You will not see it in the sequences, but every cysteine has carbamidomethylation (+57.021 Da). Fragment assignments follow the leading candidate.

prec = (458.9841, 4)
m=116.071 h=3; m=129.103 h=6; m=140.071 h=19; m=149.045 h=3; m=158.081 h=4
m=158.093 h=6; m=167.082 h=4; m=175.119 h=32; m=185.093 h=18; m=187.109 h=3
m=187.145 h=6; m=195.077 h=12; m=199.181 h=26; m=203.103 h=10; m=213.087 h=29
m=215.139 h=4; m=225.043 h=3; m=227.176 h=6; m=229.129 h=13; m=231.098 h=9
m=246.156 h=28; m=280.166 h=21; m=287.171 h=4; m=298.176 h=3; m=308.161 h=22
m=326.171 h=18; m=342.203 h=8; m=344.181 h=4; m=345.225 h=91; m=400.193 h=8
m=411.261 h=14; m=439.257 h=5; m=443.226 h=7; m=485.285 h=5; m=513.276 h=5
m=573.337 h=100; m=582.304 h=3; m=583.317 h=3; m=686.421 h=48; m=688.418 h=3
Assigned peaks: y1-NH3+ at 158.093, y1+ at 175.119, internal-TL-CO at 187.145, internal-LI-CO at 199.181, internal-ET-CO at 203.103, internal-ET-H2O at 213.087, internal-TL at 215.139, internal-LI at 227.176, y2-NH3+ at 229.129, internal-ET at 231.098, y2+ at 246.156, y5++ at 287.171, internal-ETL-H2O at 326.171, internal-LID at 342.203, internal-ETL at 344.181, y3+ at 345.225, y4-NH3+ at 443.226, y5+ at 573.337, y6+ at 686.421
Peptide: [Carbamyl]-VSREMDRETLIDVAR
Conf.: 90%
Mods: carbamylation on the N-terminus
Calculated monoisotopic mass: 1831.9210 Da
Matched intensity: 73%
Protein match: T-complex protein 1 subunit zeta (CCT6A, P40227)
Residues: 139-153
Protein's organism: Homo sapiens
Precursor neutral mass: 1831.907 Da
Order taken from the database: V1-T9, I11-D12

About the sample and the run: Taxonomy: Homo sapiens. Protease for the digest: trypsin. Peptides were fragmented with HCD.